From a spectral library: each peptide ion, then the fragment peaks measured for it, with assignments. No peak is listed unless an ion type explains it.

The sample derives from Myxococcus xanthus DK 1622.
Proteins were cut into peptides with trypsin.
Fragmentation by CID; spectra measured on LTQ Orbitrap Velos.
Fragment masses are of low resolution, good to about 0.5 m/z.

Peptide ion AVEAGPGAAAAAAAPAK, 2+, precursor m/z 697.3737
315.16 25 y3
368.23 14 y4-H2O
371.18 18 b4
386.19 32 y4
400.18 31 a5
428.38 19 b5
457.26 13 y5
528.20 26 y6
547.85 15 y14^2
581.32 15 y7-H2O
582.26 19 b7
599.31 14 y7
612.33 55 y15^2
653.34 52 b8
654.39 19 b8 13C
723.39 13 y9-H2O
741.43 37 y9
966.56 100 y12
967.50 32 y12 13C
1008.57 24 b13
1023.63 51 y13
1079.54 37 b14
1080.53 13 b14 13C
1094.74 18 y14
Estimated confidence: 0.99

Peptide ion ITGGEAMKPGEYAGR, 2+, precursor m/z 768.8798
329.30 3 b4
466.20 6 y4
467.21 2 y4 13C
511.27 3 b6-H2O
529.20 8 b6
530.20 2 b6 13C
577.28 2 y5-H2O
595.40 3 y5
642.35 8 b7-H2O
643.42 2 b7-H2O 13C
652.22 4 y6
660.33 11 b7
661.19 3 b7 13C
661.81 12 y13^2
712.58 16 y14^2
732.36 5 y7-NH3
733.40 3 y7-NH3 13C
749.35 100 y7
750.35 48 y7 13C
760.02 11 precursor-H2O^2
877.44 25 y8
878.41 11 y8 13C
885.58 4 b9
1008.53 14 y9
1009.68 6 y9 13C
1071.56 3 b11
1079.50 11 y10
1080.58 7 y10 13C
Estimated confidence: 0.99

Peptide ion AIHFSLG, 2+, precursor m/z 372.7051
120.12 3 imm. F
189.12 14 y2
276.13 7 y3
335.27 100 b6^2
363.98 28 precursor-H2O^2
469.37 4 b4
556.33 31 b5
557.43 13 b5 13C
651.47 29 b6-H2O
652.57 12 b6-H2O 13C
669.40 66 b6
Estimated confidence: 0.98

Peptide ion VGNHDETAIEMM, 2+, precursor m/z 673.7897
281.22 20 y2
410.12 22 y3
523.28 19 y4 or b5
533.93 75 b10^2
599.45 76 b11^2
652.32 15 b6
664.66 100 precursor-H2O^2
824.49 30 y7
825.55 14 y7 13C
937.47 82 b9
938.50 35 b9 13C
1066.50 72 b10
1067.60 40 b10 13C
1197.66 8 b11
Estimated confidence: 0.99